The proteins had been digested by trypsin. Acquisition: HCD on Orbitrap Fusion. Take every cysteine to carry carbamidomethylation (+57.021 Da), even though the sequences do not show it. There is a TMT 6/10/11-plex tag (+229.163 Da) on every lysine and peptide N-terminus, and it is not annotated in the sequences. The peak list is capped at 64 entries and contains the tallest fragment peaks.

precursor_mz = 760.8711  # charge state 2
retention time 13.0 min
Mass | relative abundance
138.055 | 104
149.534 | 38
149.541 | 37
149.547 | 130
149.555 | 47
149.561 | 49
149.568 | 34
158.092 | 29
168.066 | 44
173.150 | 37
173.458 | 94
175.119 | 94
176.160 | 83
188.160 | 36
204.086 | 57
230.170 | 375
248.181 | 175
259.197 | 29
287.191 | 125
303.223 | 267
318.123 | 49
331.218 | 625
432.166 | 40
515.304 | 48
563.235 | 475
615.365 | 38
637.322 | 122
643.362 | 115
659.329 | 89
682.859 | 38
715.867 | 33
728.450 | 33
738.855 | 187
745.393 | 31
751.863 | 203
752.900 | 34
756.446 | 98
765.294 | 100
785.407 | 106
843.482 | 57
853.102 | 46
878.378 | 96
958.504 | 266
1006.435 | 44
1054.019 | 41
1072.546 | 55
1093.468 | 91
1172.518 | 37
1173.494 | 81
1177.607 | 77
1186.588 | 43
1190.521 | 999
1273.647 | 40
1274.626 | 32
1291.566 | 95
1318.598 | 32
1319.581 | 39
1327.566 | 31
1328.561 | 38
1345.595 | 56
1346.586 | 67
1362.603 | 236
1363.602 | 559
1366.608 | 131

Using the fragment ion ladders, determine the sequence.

A neutral mass of 1519.728 Da follows from the precursor at m/z 760.8711 with charge 2+.

Starting from water plus a proton (19.018), the y series reads from the C-terminus:
y1 175.119: +156.101 = R
y 563.235: +388.116 = a stretch that the mass alone does not identify
y 765.294: +202.059 = a gap consistent with A + M, or D + S
y 878.378: +113.084 = L/I
y 1006.435: +128.057 = Q
y 1093.468: +87.033 = S
y 1190.521: +97.053 = P
Spacing between the final y ion and MH+: 330.21 = T with the terminal +229.16

In the b series, reading runs from the N-terminus and begins at a proton (1.007):
b1 331.218: +330.211 = T with the terminal +229.16
b3 515.304: +184.086 = a gap consistent with P + S
b4 643.362: +128.058 = Q
b5 756.446: +113.084 = L/I
b6 843.482: +87.036 = S
b7 958.504: +115.022 = D
b8 1072.546: +114.042 = N
b9 1186.588: +114.042 = N
Gap between the last b ion and the whole peptide (MH+, less water): 316.14 = a gap consistent with C(+57.02) + R

The complement of y 175.119 lies 160.04 from b 1186.588: C(+57.02)

It matches TPSQLSDNNCR, which is 1519.725 Da by calculation. The ladders do not distinguish L from I.

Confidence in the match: secure
Matched peaks: 158.092 y1-NH3, 175.119 y1, 230.170 intact tag, 303.223 a1, 318.123 y2-NH3, 331.218 b1, 432.166 y3-NH3, 515.304 b3, 563.235 y4, 615.365 a4, 643.362 b4, 728.450 a5, 751.863 precursor-H2O^2, 756.446 b5, 765.294 y6, 843.482 b6, 878.378 y7, 958.504 b7, 1006.435 y8, 1072.546 b8, 1093.468 y9, 1172.518 y10-H2O, 1173.494 y10-NH3, 1186.588 b9, 1190.521 y10